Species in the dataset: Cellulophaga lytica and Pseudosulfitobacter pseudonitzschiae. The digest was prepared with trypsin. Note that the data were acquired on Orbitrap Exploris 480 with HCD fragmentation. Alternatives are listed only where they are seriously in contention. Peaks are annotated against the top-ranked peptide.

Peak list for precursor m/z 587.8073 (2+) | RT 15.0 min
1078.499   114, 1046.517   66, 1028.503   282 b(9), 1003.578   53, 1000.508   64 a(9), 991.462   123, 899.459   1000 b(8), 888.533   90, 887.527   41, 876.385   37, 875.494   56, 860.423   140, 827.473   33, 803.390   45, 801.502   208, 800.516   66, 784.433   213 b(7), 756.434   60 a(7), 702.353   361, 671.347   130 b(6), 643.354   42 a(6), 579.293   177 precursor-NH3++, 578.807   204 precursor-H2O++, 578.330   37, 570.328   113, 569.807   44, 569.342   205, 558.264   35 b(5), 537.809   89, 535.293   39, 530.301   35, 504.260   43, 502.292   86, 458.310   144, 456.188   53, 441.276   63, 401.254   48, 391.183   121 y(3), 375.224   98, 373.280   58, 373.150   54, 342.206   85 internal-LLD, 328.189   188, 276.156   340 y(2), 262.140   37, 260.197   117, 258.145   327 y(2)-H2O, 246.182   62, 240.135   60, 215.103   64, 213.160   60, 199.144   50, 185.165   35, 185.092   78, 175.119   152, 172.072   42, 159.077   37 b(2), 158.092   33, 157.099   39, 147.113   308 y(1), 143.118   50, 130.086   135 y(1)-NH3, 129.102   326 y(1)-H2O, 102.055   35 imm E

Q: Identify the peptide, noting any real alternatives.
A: SAERNLLDEK
P(correct): 99%

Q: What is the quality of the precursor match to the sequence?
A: The mass error is +0.9 ppm, as the calculated m/z is 587.8068.